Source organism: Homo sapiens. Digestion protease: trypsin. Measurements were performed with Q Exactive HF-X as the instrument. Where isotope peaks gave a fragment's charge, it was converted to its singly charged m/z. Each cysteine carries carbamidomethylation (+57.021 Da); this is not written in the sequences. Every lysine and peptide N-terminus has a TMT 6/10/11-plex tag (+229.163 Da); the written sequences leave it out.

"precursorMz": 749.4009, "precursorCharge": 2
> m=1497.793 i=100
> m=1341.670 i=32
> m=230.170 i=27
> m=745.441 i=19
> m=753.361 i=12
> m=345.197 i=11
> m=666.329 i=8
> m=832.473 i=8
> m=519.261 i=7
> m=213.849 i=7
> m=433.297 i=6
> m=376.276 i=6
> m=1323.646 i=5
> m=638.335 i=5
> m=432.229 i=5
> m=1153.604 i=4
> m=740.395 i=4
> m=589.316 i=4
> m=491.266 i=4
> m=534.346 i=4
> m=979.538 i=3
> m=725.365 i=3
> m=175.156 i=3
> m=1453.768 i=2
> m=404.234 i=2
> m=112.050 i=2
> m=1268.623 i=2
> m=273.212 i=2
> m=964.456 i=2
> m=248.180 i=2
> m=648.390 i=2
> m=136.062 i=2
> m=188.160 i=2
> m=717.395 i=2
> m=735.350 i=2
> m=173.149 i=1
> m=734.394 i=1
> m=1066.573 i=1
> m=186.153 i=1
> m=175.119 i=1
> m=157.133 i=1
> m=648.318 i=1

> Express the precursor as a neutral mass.
In daltons, 1496.787, from (m/z − 1.00728) × 2.

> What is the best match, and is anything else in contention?
DSSFSPNTGK
Probability: 99%

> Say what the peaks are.
1497.793 is precursor, 230.170 is tag ion, 745.441 is y5, 753.361 is b5, 345.197 is b1, 666.329 is b4, 832.473 is y6, 519.261 is b3, 433.297 is y2, 376.276 is y1, 638.335 is a4, 432.229 is b2, 1153.604 is y9, 740.395 is precursor-H2O(2+), 491.266 is a3, 534.346 is y3, 979.538 is y7, 725.365 is a5, 404.234 is a2, 964.456 is b7, 648.390 is y4, 735.350 is b5-H2O, 1066.573 is y8, 648.318 is b4-H2O

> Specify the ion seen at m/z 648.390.
m/z 648.390 corresponds to y4, i.e. the last 4 residues (NTGK), charge 1+.

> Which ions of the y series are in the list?
y1, y2, y3, y4, y5, y6, y7, y8 and y9.

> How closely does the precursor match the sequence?
Using the theoretical m/z of 749.4011, one obtains an error of -0.3 ppm.